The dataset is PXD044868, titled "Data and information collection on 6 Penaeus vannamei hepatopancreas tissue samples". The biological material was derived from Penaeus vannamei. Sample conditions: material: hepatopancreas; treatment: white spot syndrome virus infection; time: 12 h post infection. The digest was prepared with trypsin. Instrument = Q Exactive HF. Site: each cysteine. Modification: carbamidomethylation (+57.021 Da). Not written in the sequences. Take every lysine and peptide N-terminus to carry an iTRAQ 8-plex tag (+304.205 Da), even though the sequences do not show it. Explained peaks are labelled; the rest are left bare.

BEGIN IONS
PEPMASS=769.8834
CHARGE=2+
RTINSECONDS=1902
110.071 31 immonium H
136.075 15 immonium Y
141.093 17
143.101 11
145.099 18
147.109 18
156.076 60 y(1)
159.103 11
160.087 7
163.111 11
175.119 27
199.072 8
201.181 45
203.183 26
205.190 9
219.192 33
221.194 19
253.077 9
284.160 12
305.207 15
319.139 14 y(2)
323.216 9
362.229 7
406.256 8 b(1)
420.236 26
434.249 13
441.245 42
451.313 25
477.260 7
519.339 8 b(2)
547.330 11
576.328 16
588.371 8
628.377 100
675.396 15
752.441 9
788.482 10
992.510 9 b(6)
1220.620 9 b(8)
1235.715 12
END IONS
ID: TLSEQEIDYH - near certain, 99%
Modifications: only the fixed ones | Molecular formula: C60[13C]7H103N16[15N]O24 | Calculated monoisotopic mass: 1537.7567 Da | Share of listed intensity explained: 20% | Cleavages seen: 5 of 9 | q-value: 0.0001 | Observed mass: 1537.752 Da | Residues the ladder does not order: S3-E6, I7-D8